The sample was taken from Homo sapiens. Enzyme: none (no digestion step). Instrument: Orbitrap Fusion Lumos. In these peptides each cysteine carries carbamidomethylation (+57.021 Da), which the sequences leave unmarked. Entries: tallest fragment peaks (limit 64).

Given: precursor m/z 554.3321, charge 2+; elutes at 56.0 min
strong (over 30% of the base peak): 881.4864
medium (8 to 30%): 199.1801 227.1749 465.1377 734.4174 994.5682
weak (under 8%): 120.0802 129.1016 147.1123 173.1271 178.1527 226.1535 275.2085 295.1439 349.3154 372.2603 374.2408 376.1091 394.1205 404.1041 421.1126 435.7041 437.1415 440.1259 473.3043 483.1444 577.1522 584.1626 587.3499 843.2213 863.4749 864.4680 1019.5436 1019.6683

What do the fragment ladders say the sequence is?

Taking the precursor at m/z 554.3321 with its charge of 2+, we get a neutral mass of 1106.650 Da.

y ladder from the C-terminus, baseline water + proton = 19.018:
y1 147.1123: +128.0945 = K
y2 275.2085: +128.0962 = K
y3 372.2603: +97.0518 = P
y4 473.3043: +101.0440 = T
y5 587.3499: +114.0456 = N
y6 734.4174: +147.0675 = F
y7 881.4864: +147.0690 = F
y8 994.5682: +113.0818 = L/I
Delta (MH+ - last y): 113.09 = L/I

b ladder (N-terminus first), start = proton (1.007):
b2 227.1749: +226.1676 = perhaps L/I + L/I
b3 374.2408: +147.0659 = F

ILFFNTPKK is the matched peptide, and its calculated mass is 1106.649 Da. The ladders do not distinguish L from I.

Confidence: 99%
Marked peaks: 120.0802: imm. F, 129.1016: y1-H2O+, 147.1123: y1+, 199.1801: a2+, 226.1535: internal PK, 227.1749: b2+, 275.2085: y2+, 295.1439: internal FF, 372.2603: y3+, 374.2408: b3+, 473.3043: y4+, 587.3499: y5+, 734.4174: y6+, 863.4749: y7-H2O+, 881.4864: y7+, 994.5682: y8+